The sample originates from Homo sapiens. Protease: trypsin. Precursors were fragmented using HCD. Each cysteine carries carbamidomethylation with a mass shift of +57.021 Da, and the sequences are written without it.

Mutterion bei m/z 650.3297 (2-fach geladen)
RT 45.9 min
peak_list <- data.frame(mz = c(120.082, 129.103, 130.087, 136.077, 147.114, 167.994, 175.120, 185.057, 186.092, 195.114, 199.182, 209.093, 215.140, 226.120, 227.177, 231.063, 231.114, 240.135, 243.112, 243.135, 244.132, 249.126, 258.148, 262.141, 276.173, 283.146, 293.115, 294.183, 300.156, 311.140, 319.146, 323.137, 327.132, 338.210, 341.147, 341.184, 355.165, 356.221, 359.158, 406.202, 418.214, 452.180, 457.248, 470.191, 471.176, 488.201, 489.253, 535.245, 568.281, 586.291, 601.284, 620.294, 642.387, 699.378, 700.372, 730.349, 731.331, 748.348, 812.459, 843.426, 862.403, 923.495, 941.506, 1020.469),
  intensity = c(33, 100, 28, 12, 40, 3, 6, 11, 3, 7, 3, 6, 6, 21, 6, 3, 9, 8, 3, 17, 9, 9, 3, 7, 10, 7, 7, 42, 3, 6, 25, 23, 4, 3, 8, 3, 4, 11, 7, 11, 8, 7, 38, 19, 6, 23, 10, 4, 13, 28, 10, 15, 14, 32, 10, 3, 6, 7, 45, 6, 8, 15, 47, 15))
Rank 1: DDKELIEYFK (confidence 99%)
Modifications: none
Elemental formula: C60H90N12O20
Theoretical neutral mass: 1298.6394 Da
Mass error: +4.2 ppm
Matched intensity: 72%
Observed mass: 1298.645 Da
Labelled peaks:
y(1) +K	147.114
y(2) +F	294.183
y(3) +Y	457.248
y(4) +E	586.291
y(5) +I	699.378
y(6) +L	812.459
y(7) +E	941.506
b(2) +DD	231.063
b(3) +K	359.158
b(4) +E	488.201
b(5) +L	601.284
y(1)-18	129.103
y(1)-17	130.087
y(2)-18	276.173
y(4)-18	568.281
y(5)-18(2+)	341.184
y(7)-18	923.495
b(3)-18	341.147
b(4)-18	470.191
b(4)-17	471.176
internal LI-28	199.182
internal EL-28	215.140
internal LI	227.177
internal KE-18	240.135
internal EL	243.135
internal DK	244.132
internal KE	258.148
internal YF-28	283.146
internal EY	293.115
internal YF	311.140
internal ELI-18	338.210
internal ELI	356.221
internal IEY	406.202
immonium F	120.082
immonium Y	136.077